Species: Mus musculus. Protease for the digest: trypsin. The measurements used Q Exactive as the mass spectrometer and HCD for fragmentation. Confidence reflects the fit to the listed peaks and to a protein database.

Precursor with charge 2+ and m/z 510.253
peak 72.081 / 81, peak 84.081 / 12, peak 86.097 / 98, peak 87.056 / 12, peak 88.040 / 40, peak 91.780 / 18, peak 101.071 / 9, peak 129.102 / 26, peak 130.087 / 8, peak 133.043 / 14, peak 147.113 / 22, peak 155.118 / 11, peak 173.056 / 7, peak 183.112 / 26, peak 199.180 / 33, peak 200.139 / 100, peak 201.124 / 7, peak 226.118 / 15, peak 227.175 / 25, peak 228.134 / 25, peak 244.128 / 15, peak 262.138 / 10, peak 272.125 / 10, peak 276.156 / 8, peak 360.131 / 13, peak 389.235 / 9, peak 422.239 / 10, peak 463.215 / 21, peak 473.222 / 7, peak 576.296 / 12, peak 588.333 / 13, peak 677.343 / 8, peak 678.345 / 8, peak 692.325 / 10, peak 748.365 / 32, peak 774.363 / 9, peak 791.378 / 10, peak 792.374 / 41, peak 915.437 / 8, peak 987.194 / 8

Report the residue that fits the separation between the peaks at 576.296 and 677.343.
The distance between the peaks is 101.047, which fits the residue mass of threonine (T), 101.048.

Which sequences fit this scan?
NLDTLSNDK
Confidence: 0.99

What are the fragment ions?
a(2)	200.139
imm L/I	86.097
y(7)	792.374
imm D	88.040
y(1)-H2O	129.102
internal LS-H2O	183.112
b(2)	228.134
y(1)	147.113
y(4)	463.215
y(2)-H2O	244.128
imm K-NH3	84.081
a(1)	87.056
y(5)	576.296
y(2)	262.138
y(7)-H2O	774.363
y(6)	677.343
y(1)-NH3	130.087
internal LS	201.124